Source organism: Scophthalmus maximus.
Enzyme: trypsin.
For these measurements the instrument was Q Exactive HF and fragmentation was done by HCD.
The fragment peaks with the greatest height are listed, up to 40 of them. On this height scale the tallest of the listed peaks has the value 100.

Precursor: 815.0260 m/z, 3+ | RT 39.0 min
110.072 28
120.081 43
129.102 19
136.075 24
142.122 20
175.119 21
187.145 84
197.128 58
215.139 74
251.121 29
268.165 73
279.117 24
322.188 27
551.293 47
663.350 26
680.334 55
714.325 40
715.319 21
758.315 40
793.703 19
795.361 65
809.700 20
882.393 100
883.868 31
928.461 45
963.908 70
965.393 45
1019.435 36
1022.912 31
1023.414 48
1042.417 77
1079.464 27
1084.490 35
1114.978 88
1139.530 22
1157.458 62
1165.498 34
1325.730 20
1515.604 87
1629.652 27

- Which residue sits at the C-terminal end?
  R, arginine.

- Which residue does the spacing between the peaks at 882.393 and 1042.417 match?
  They sit 160.024 apart, and that matches cysteine (C) with carbamidomethylation (residue mass 160.031).

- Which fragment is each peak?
  175.119 is y1 | 322.188 is y2 | 551.293 is y4 | 680.334 is y5 | 795.361 is y6 | 882.393 is y7 | 1042.417 is y8 | 1157.458 is y9 | 1515.604 is y13 | 758.315 is y13++ | 1629.652 is y14 | 883.868 is y15++ | 965.393 is y16++ | 1022.912 is y17++ | 1079.464 is y18++ | 1114.978 is y19++ | 1165.498 is y20++ | 215.139 is b2 | 928.461 is b8 | 1139.530 is b11 | 197.128 is b2-H2O | 268.165 is b3-H2O | 187.145 is a2 | 110.072 is immonium H | 120.081 is immonium F | 136.075 is immonium Y | 1023.414 is y17++ isotope

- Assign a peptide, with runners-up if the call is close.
  LTALDYHNPGGFDC(+57.02)SDETQFR
Confidence in the match: almost certain, 99%

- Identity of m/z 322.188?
  m/z: 322.188 | Ion: y2 | Description: the last 2 residues (FR), charge 1+

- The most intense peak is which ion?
  m/z 882.393 = y7; the last 7 residues (SDETQFR), charge 1+.